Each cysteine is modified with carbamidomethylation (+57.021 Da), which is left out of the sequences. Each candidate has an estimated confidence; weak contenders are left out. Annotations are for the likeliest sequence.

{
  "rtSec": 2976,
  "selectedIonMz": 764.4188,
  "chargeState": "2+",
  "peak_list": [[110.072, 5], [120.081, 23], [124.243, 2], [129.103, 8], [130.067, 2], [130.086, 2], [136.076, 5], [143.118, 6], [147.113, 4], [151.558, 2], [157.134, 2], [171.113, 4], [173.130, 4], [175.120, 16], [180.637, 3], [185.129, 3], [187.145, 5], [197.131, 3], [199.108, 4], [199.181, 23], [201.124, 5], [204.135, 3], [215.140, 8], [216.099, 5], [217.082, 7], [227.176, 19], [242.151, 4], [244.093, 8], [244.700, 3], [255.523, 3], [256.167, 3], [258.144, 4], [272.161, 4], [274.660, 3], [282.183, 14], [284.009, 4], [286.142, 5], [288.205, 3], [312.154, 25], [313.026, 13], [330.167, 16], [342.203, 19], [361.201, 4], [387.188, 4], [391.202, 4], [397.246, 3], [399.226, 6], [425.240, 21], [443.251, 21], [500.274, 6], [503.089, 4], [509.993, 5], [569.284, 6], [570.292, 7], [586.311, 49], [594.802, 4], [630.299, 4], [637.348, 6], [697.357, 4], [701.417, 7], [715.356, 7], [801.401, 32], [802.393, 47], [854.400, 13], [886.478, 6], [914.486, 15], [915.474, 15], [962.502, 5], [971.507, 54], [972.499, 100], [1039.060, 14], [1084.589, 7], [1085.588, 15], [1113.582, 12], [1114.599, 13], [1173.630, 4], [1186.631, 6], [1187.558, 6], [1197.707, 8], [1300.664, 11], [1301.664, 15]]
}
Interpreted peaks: 972.499 y8, 586.311 y4, 802.393 y6, 199.181 a2, 425.240 b4-H2O, 443.251 b4, 342.203 b3, 227.176 b2, 330.167 internal LDT, 175.120 y1, 1085.588 y9, 915.474 y7, 1301.664 y11, 215.140 internal TI, 715.356 y5, 217.082 internal DT, 143.118 internal IG-CO, 1186.631 y10, 569.284 y4-NH3, 187.145 internal TI-CO, 201.124 internal IS, 173.130 internal IS-CO, 361.201 y2, 171.113 internal IG, 258.144 internal GIS, 272.161 internal TIG, 387.188 internal DTIG, 197.131 internal TI-H2O
Assignment: LLDTIGISQ[Deamidated]PQWR [99%]
Calculated monoisotopic mass: 1526.8093 Da
Backbone bonds with an ion: 10 of 12
Protein match: Multifunctional protein CAD (CAD, P27708)
Measured neutral mass: 1526.823 Da

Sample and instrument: The sample derives from Homo sapiens. Proteolysis: trypsin. The technique used to fragment the peptides was HCD.